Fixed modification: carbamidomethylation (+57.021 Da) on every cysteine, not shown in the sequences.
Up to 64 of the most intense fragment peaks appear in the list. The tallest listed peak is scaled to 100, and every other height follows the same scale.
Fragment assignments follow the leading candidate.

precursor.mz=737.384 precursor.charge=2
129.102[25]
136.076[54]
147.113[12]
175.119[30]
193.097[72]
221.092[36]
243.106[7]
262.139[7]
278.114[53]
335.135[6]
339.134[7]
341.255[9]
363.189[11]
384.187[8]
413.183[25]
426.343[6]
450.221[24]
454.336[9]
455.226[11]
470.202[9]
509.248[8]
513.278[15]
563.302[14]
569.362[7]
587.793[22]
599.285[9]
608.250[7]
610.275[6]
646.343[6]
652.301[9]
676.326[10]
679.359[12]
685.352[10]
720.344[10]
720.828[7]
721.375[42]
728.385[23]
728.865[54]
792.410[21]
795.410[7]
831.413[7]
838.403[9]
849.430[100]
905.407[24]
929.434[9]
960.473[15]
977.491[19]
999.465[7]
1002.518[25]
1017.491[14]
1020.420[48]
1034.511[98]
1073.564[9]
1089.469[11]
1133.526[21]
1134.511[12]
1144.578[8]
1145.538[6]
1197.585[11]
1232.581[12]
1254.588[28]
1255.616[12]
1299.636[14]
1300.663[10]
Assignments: y1 at 175.12; y5 at 679.36; b4 at 384.19; b5 at 455.23; b8 at 795.41; b12 at 1299.64; y8-NH3 at 1002.52; y9-NH3 at 1073.56; y10-NH3 at 1144.58; y12-NH3^2+ at 685.35; p-H2O^2+ at 728.39; p-NH3^2+ at 728.87; imm(Y) at 136.08
Likeliest peptide: SPQAAPSRPFPYR (prob. 90%)
Modifications: none; Elemental formula: C67H100N20O18; Intensity explained: 21%; Bond coverage: 4 of 12; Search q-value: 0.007; Observed mass: 1472.753 Da; Order not shown by the fragments: S1-A4, P6-R8, P9-Y12
Probably mixed in: GYGYGQGAGTLSTDK (2+, m/z 737.84): y1 at 147.11; b2 at 221.09; y2 at 262.14; b3 at 278.11; y3 at 363.19; y4 at 450.22; y5 at 563.30; y7 at 721.38; y8 at 792.41; y9 at 849.43; y10 at 977.49; y11 at 1034.51; y13 at 1254.59

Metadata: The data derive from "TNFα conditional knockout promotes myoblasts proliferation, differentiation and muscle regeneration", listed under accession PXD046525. This sample is of Mus musculus origin. Sample details: material: primary myoblasts; genotype: floxed control (Tnf flox); time: 2 days differentiation; extract: nuclear protein fraction. Cleaved with trypsin. Which instrument and fragmentation? Orbitrap Exploris 480 and HCD.